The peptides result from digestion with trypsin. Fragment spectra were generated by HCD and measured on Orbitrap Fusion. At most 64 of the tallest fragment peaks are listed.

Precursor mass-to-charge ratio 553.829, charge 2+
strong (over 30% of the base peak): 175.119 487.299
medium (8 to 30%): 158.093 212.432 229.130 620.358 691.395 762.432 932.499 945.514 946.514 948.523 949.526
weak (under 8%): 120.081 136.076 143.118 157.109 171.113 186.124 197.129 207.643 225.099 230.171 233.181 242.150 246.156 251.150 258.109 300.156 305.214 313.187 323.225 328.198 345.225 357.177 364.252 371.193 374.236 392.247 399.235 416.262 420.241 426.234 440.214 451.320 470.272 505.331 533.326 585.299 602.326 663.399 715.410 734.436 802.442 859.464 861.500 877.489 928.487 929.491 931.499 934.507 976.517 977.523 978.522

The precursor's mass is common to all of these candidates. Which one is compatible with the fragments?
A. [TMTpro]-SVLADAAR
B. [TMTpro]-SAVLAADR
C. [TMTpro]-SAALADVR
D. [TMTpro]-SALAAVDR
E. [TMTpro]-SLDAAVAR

E, i.e. [TMTpro]-SLDAAVAR.

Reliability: 99%
What each peak is:
143.12  internal-AV-CO
157.11  y1-H2O
158.09  y1-NH3
171.11  internal-AV
175.12  y1
229.13  y2-NH3
242.15  internal-AAV
246.16  y2
258.11  internal-DAA
300.16  internal-LDA
305.21  cleaved tag
313.19  internal-AAVA
328.20  y3-NH3
345.23  y3
357.18  internal-DAAV
364.25  a1
371.19  internal-LDAA
392.25  b1
399.24  y4-NH3
416.26  y4
470.27  y5-NH3
487.30  y5
505.33  b2
585.30  y6-NH3
602.33  y6
620.36  b3
663.40  a4
691.40  b4
715.41  y7
734.44  a5
762.43  b5
861.50  b6